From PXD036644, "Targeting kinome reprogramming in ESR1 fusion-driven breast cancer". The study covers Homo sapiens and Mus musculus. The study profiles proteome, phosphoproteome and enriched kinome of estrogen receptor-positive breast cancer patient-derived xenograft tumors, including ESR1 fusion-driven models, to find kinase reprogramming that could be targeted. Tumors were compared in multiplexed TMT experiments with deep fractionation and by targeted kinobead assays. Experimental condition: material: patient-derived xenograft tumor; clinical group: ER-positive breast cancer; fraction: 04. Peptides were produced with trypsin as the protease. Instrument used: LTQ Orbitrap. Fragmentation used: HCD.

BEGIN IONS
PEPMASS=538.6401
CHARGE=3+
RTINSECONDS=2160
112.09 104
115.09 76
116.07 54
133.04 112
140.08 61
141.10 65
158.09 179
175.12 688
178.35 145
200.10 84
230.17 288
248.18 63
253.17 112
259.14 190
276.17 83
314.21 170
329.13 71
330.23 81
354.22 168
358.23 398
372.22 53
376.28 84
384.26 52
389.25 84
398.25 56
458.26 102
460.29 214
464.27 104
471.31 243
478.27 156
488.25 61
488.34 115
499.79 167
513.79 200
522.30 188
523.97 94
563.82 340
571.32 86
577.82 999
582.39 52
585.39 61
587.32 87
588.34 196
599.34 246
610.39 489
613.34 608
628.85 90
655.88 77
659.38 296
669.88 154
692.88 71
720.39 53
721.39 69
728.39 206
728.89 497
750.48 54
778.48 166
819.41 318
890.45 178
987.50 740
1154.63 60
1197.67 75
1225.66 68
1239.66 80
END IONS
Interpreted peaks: 112.09 [R-NH3 immonium]; 133.04 [C(cam) immonium]; 158.09 [y1-NH3]; 175.12 [y1]; 200.10 [AQ internal]; 230.17 [tag ion]; 259.14 [y2-NH3]; 276.17 [y2]; 314.21 [b3²⁺]; 329.13 [PAC[Carbamidomethyl] internal]; 330.23 [a1]; 354.22 [b4-NH3²⁺]; 358.23 [b1]; 372.22 [y3-NH3]; 389.25 [y3]; 398.25 [b5²⁺]; 460.29 [y4]; 471.31 [b2]; 478.27 [b6²⁺]; 513.79 [b7²⁺]; 571.32 [y5-NH3]; 577.82 [b8²⁺]; 588.34 [y5]; 610.39 [b3-NH3]; 613.34 [b9²⁺]; 628.85 [y11²⁺]; 659.38 [y6]; 669.88 [b10²⁺]; 778.48 [b5-NH3]; 819.41 [y7]; 890.45 [y8]; 987.50 [y9]; 1154.63 [b8]; 1197.67 [a9]; 1225.66 [b9]; 1239.66 [y11-NH3]
Likeliest peptide: [TMT6plex]-QLRPAC[Carbamidomethyl]AQALTR, probability 0.99
Elemental formula: C65[13C]4H121N22[15N]O19S
Theoretical neutral mass: 1612.9034 Da
Error: -3.1 ppm
Matched intensity: 71%
Precursor neutral mass: 1612.898 Da
Order taken from the database: none